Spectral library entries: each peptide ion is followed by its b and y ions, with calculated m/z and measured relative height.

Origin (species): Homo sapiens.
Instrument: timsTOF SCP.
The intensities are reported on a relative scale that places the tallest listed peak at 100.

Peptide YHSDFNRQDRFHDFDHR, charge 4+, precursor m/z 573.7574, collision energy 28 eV
  301.130,"36" "b2"
  312.178,"100" "y2"
  388.162,"18" "b3"
  460.704,"39" "b7++"
  503.188,"27" "b4"
  574.273,"3" "y4"
  582.247,"43" "b9++"
  622.781,"37" "y9++"
  660.297,"34" "b10++"
  689.300,"28" "y5"
  764.300,"16" "b6"
  990.922,"32" "b15++"

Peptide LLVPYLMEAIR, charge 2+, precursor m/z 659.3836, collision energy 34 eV
  227.175,"57" "b2"
  288.203,"55" "y2"
  326.244,"95" "b3"
  359.240,"74" "y3"
  423.297,"55" "b4"
  488.283,"47" "y4"
  619.323,"64" "y5"
  732.407,"59" "y6"
  895.471,"38" "y7"
  992.523,"100" "y8"
  1091.592,"7" "y9"

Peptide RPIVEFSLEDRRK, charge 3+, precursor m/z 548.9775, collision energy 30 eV
  254.161,"48" "b2"
  287.675,"100" "y4++"
  466.314,"54" "b4"
  525.788,"81" "y8++"
  574.342,"72" "y4"
  595.356,"59" "b5"
  639.844,"77" "y10++"
  671.859,"52" "b11++"
  742.425,"36" "b6"
  744.912,"87" "y12++"
  829.457,"47" "b7"
  1071.583,"6" "b9"
  1186.610,"17" "b10"